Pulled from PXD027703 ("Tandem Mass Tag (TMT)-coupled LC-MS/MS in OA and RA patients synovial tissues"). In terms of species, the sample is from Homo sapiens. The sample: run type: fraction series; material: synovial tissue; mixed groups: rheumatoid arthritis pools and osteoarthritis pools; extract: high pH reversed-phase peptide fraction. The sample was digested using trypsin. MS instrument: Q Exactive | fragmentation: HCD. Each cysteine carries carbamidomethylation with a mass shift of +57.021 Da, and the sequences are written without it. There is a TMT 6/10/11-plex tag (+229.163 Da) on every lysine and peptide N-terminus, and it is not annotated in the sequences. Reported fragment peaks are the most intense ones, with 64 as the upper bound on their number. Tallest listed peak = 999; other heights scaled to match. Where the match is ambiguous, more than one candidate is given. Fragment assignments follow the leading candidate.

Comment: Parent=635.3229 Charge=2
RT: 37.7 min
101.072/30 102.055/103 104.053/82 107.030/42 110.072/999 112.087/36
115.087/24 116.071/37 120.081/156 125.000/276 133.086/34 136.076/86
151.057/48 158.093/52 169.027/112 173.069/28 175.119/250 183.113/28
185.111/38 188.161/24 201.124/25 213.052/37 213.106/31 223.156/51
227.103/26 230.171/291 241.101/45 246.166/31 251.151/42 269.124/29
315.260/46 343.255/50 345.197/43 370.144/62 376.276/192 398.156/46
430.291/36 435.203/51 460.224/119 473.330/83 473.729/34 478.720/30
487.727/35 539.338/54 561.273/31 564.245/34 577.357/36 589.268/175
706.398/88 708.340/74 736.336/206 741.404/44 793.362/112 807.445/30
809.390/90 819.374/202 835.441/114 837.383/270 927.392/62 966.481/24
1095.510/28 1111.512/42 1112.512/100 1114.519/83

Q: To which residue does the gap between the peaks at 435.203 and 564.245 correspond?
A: Delta = 129.042; match: glutamate (E) (residue mass 129.043).

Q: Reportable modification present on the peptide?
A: None to report.

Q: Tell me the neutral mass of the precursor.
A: 1268.631 Da, obtained as 2 × (m/z − 1.00728).

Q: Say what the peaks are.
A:
102.055 → imm. E
104.053 → imm. M
112.087 → imm. R-NH3
120.081 → imm. F
158.093 → y1-NH3
175.119 → y1
230.171 → whole tag
315.260 → a1
343.255 → b1
430.291 → b2
435.203 → y3
564.245 → y4
577.357 → b3
706.398 → b4
807.445 → a5
835.441 → b5
927.392 → y7
966.481 → b6

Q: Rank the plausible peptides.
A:
* LSFEEMER: 0.99